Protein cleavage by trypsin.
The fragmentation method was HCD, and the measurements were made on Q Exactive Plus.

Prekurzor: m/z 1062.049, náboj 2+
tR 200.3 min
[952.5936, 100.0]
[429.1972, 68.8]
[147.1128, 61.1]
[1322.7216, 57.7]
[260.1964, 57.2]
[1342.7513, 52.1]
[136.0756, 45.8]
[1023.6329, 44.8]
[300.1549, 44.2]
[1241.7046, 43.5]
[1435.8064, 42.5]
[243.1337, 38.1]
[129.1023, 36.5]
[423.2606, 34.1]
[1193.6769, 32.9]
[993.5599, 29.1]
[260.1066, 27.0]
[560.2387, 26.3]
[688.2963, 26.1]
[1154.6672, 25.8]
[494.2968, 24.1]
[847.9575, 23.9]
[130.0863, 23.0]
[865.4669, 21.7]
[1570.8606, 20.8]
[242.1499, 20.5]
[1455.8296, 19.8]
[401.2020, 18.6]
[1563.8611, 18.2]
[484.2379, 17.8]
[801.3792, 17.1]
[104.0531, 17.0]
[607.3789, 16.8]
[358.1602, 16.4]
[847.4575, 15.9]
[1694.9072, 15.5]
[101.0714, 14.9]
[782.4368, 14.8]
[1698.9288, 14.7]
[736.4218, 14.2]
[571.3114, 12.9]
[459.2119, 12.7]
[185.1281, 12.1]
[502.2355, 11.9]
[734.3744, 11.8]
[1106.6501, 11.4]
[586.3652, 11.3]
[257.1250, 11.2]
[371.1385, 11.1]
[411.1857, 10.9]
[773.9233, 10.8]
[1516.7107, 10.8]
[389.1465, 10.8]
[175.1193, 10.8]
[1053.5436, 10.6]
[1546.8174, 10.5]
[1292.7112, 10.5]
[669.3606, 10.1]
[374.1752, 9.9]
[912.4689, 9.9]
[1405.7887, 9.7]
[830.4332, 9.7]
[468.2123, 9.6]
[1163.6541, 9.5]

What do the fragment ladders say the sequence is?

With a charge of 2+, the precursor at m/z 1062.049 amounts to 2122.083 Da as a neutral molecule.

Stepping through the y ions from the C-terminus, beginning from water plus a proton (19.018):
y1 147.1128: +128.0950 = K
y2 260.1964: +113.0836 = L/I
y3 423.2606: +163.0642 = Y
y4 494.2968: +71.0362 = A
y5 607.3789: +113.0821 = L/I
y6 736.4218: +129.0429 = E
y7 865.4669: +129.0451 = E
y8 993.5599: +128.0930 = K
y9 1106.6501: +113.0902 = L/I
y10 1193.6769: +87.0268 = S
y11 1322.7216: +129.0447 = E
y12 1435.8064: +113.0848 = L/I
y13 1563.8611: +128.0547 = Q
y14 1694.9072: +131.0461 = M
Subtracting the last y ion from MH+: 428.18 = a gap of unknown composition

b series | from N-terminus | start H+ (1.007):
b? 300.1549: +299.1476 = tentatively L/I + W, order unknown
b? 429.1972: +129.0423 = E
b? 560.2387: +131.0415 = M
b? 688.2963: +128.0576 = Q
b? 801.3792: +113.0829 = L/I
b? 1516.7107: +715.3315 = a gap of unknown composition

That gives (299.1476 Da)EMQLESLKEELAYLK; these steps do not settle the rest. L stands for leucine or isoleucine, which have the same mass.

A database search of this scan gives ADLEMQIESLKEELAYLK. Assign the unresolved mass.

ADL accounts for the 299.1476 gap (calc. 299.148).
The whole peptide comes to 2122.087 Da, against 2122.083 measured.

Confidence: very high
Fragment matches: y1 +K 147.1128 | y2 +L 260.1964 | y3 +Y 423.2606 | y4 +A 494.2968 | y5 +L 607.3789 | y6 +E 736.4218 | y7 +E 865.4669 | y8 +K 993.5599 | y9 +L 1106.6501 | y10 +S 1193.6769 | y11 +E 1322.7216 | y12 +I 1435.8064 | y13 +Q 1563.8611 | y13^2 782.4368 | y14 +M 1694.9072 | y14^2 847.9575 | y15^2 +E 912.4689 | b3 +ADL 300.1549 | b4 +E 429.1972 | b5 +M 560.2387 | b6 +Q 688.2963 | b7 +I 801.3792 | b13 1516.7107 | y1-H2O 129.1023 | y1-NH3 130.0863 | y7-H2O 847.4575 | y13-NH3^2 773.9233 | b4-H2O 411.1857 | a4 401.2020 | parent-NH3^2 1053.5436 | int(QI) 242.1499 | int(LE) 243.1337 | int(MQ) 260.1066 | int(DLE) 358.1602 | int(EMQ-H2O) 371.1385 | int(LEM) 374.1752 | int(EMQ) 389.1465 | int(LEMQ) 502.2355 | Q immonium 101.0714 | M immonium 104.0531 | Y immonium 136.0756
Likely interfering peptide: LALQQDLTSMAPGLVIQAVR (2+), giving y1 175.1193 | b2 185.1281 | y5 586.3652 | b6 669.3606 | y9 952.5936 | y10 1023.6329 | y11 1154.6672 | y12 1241.7046 | y13 1342.7513 | y14 1455.8296 | y15 1570.8606 | y16 1698.9288